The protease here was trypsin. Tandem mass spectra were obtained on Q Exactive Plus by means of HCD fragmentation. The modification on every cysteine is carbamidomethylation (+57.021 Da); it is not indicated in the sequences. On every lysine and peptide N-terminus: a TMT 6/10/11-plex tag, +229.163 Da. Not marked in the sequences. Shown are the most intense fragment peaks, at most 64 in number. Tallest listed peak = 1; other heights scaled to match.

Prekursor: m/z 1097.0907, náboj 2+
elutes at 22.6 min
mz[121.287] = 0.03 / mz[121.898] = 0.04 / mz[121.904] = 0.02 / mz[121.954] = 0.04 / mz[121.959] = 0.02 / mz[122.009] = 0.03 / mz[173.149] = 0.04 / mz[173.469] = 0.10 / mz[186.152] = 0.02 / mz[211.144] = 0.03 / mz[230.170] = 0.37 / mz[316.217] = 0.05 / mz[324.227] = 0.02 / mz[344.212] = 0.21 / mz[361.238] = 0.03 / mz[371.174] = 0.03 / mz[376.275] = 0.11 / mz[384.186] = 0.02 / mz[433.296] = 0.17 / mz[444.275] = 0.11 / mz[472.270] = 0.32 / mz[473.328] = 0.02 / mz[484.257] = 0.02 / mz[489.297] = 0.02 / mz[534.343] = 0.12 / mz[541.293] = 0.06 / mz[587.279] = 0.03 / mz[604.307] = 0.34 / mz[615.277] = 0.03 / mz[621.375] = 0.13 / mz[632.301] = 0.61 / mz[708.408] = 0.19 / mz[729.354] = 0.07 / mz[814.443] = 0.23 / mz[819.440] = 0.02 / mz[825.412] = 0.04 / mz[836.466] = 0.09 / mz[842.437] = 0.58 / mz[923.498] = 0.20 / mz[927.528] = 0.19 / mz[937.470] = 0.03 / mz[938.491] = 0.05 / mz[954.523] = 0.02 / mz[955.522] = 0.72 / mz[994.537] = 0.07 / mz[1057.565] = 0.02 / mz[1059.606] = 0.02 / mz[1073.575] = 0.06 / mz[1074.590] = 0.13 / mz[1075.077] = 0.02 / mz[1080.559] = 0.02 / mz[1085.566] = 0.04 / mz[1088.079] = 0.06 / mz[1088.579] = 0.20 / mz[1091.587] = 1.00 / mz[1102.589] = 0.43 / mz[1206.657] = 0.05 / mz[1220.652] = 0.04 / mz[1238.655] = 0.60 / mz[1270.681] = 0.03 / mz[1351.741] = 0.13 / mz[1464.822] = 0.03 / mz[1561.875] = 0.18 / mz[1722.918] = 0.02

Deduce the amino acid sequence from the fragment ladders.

Given a precursor m/z of 1097.0907 and a charge of 2+, the neutral mass equals 2192.167 Da.

y ladder from the C-terminus, baseline water + proton = 19.018:
y1 376.275: +357.257 = K(+229.16)
y2 433.296: +57.021 = G
y3 534.343: +101.047 = T
y4 621.375: +87.032 = S
y5 708.408: +87.033 = S
y6 836.466: +128.058 = Q
y7 923.498: +87.032 = S
y8 994.537: +71.039 = A
y9 1091.587: +97.050 = P
y10 1238.655: +147.068 = F
y11 1351.741: +113.086 = L/I
y12 1464.822: +113.081 = L/I
y13 1561.875: +97.053 = P
The whole peptide (MH+) lies 631.30 above the last y ion, matching a gap (residues unknown)

The b ions, taken from the N-terminus, build up from a proton (1.007):
b1 344.212: +343.205 = N with the terminal +229.16
b2 472.270: +128.058 = Q
b3 632.301: +160.031 = C(+57.02)
b4 729.354: +97.053 = P
b5 842.437: +113.083 = L/I
b6 955.522: +113.085 = L/I
b7 1102.589: +147.067 = F
b9 1270.681: +168.092 = a mass that would fit A + P

It matches NQCPLIFPASQSSTGK, which is 2192.167 Da by calculation. The masses do not tell L from I, so that choice is not read from the ladders.

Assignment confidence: secure
Assigned peaks: 1091.587 is y9, 955.522 is b6, 632.301 is b3, 1238.655 is y10, 842.437 is b5, 1102.589 is b7, 230.170 is intact tag, 604.307 is a3, 472.270 is b2, 814.443 is a5, 344.212 is b1, 1088.579 is p-NH3++, 923.498 is y7, 708.408 is y5, 927.528 is a6, 1561.875 is y13, 433.296 is y2, 621.375 is y4, 1074.590 is a7, 1351.741 is y11, 534.343 is y3, 444.275 is a2, 376.275 is y1, 836.466 is y6, 729.354 is b4, 994.537 is y8, 1088.079 is p-H2O++, 1073.575 is y9-H2O, 316.217 is a1, 938.491 is b6-NH3, 1085.566 is b7-NH3, 1220.652 is y10-H2O, 825.412 is b5-NH3, 615.277 is b3-NH3, 371.174 is internal CPL, 211.144 is internal PL, 1464.822 is y12, 1270.681 is b9, 484.257 is internal CPLI, 324.227 is internal PLI, 819.440 is y6-NH3, 384.186 is internal PASQ